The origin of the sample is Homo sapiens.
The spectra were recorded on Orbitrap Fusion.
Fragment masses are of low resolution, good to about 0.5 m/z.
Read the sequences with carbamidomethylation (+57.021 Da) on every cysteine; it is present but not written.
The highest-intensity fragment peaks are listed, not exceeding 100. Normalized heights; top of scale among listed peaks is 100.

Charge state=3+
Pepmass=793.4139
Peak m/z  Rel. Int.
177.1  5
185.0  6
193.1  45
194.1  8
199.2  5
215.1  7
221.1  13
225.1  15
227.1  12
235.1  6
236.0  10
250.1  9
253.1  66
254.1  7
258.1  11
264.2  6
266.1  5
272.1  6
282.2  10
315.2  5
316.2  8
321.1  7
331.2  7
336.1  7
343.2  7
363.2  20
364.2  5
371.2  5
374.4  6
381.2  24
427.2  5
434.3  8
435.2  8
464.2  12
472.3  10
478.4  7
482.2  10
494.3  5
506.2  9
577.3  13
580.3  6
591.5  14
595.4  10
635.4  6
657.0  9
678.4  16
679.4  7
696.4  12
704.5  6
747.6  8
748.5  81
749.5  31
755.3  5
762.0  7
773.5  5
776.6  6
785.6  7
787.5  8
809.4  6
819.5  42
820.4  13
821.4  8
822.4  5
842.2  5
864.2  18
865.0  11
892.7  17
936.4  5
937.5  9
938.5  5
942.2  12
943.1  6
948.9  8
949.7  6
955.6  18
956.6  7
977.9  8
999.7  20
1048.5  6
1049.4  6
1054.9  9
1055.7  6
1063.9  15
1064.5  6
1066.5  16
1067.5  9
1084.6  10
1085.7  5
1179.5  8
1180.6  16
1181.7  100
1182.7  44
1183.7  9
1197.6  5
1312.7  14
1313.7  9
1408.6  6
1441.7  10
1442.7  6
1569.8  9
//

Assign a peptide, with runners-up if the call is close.
DHQTITIQEMPEK[+8.0142]APAGQLPR[+10.0083]
Posterior probability: 99%

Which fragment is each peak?
1181.7 y11
748.5 y7
253.1 b2
1182.7 y11 M+1
819.5 y8
749.5 y7 M+1
381.2 b3
999.7 y18^2
363.2 b3-H2O
955.6 y9
892.7 y16^2
1066.5 b9
678.4 b6-H2O
1063.9 y19^2
225.1 a2
1312.7 y12
591.5 y11^2
577.3 b5-H2O
820.4 y8 M+1
696.4 b6
464.2 b4-H2O
1441.7 y13
482.2 b4
1084.6 y10
595.4 b5
282.2 y2
1067.5 b9 M+1
1569.8 y14
657.0 y12^2
506.2 y4-NH3
1313.7 y12 M+1
937.5 b8
787.5 precursor-H2O^3
785.6 y14^2
478.4 y9^2
956.6 y9 M+1
809.4 b7
264.2 y2-H2O
185.0 y1
1442.7 y13 M+1
235.1 b2-H2O
580.3 y5
938.5 b8 M+1
1085.7 y10 M+1
1197.6 b10
842.2 y15^2

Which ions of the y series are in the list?
y1, y2, y5, y7, y8, y9, y10, y11, y12, y13, y14, y15, y16, y18 and y19.

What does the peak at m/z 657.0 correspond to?
m/z 657.0, ion y12^2, the last 12 residues (MPEKAPAGQLPR), charge 2+.

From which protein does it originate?
DNA replication licensing factor MCM3 (MCM3, P25205), residues 195 to 215.

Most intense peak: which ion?
That peak, m/z 1181.7, is y11: the last 11 residues (PEKAPAGQLPR), charge 1+.